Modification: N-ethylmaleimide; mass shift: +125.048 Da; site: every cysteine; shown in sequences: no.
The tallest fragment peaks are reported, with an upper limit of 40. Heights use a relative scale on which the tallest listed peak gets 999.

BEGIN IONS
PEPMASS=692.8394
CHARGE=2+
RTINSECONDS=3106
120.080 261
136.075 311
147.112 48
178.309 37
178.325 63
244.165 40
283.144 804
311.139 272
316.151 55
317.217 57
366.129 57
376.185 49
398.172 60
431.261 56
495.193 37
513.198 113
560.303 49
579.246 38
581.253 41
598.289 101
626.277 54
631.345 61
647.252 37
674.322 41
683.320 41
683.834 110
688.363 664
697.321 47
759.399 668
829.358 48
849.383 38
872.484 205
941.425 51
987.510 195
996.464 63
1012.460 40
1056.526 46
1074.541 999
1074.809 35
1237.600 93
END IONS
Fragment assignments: 1074.54 -> y11, 283.14 -> a2, 759.40 -> y8, 688.36 -> y7, 136.08 -> imm. Y, 311.14 -> b2, 120.08 -> imm. F, 872.48 -> y9, 987.51 -> y10, 513.20 -> b4, 683.83 -> prec-H2O^2+, 598.29 -> a5, 1237.60 -> y12, 631.35 -> y6, 398.17 -> b3, 366.13 -> int(YSD), 317.22 -> y3, 431.26 -> y4, 316.15 -> int(SDL), 626.28 -> b5, 560.30 -> y5, 147.11 -> y1, 697.32 -> b6, 1056.53 -> y11-H2O
Likeliest peptide: FYSDLAGAENAVK - 0.99
Calculated monoisotopic mass: 1383.6670 Da
Precursor error: -2.0 ppm
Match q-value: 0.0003
Precursor neutral mass: 1383.664 Da
Stretches of unproven order: A11-V12

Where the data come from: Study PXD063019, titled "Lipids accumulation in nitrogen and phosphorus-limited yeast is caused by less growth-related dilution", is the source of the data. Organisms in this study: Yarrowia lipolytica and Rhodotorula toruloides. The sample: strain: IFO0880; material: cells; method: label-free data-dependent acquisition, Orbitrap Fusion Lumos. The peptides come from proteins digested with trypsin. The spectra were recorded with HCD fragmentation.